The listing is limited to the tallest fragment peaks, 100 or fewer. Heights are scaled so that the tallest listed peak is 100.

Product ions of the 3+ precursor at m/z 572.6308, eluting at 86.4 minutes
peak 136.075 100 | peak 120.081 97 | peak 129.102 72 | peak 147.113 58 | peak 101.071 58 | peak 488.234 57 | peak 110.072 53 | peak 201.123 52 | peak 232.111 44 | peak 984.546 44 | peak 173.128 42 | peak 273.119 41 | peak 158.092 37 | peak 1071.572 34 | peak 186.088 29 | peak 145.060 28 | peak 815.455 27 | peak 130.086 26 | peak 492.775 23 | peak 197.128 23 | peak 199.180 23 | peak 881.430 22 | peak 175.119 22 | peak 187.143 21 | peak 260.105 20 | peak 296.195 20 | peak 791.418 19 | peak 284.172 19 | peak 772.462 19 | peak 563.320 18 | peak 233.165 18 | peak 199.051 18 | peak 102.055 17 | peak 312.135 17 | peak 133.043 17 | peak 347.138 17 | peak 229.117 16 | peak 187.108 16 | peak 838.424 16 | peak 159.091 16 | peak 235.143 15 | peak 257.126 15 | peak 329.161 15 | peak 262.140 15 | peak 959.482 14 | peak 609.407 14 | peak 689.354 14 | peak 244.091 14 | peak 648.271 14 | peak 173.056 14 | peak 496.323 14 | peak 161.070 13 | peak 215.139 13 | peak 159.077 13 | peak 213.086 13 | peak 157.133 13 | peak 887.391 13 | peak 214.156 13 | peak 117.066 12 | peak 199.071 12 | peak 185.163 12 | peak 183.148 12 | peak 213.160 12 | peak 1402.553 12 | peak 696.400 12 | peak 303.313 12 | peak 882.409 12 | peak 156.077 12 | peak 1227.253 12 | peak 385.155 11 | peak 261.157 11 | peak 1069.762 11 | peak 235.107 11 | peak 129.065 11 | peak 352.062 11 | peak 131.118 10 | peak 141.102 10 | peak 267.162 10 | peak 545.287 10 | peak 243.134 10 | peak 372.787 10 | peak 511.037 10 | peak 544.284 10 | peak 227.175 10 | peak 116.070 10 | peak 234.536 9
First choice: SGQIC[+57.0215]VSPDYLLVHK, confident
Calculated monoisotopic mass: 1714.8712 Da; Error: -0.4 ppm; Explained intensity: 35%; Cleavages seen: 9 of 14
Fragment ions: 147.113 -> y1 | 284.172 -> y2 | 496.323 -> y4 | 609.407 -> y5 | 772.462 -> y6 | 984.546 -> y8 | 492.775 -> y8(2+) | 1071.572 -> y9 | 145.060 -> b2 | 273.119 -> b3 | 129.102 -> y1-H2O | 130.086 -> y1-NH3 | 117.066 -> a2 | 347.138 -> internal C[+57.0215]VS | 101.071 -> imm Q | 110.072 -> imm H | 133.043 -> imm C(cam) | 136.075 -> imm Y

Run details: The enzyme used for digestion was trypsin. Fragmentation was done with HCD.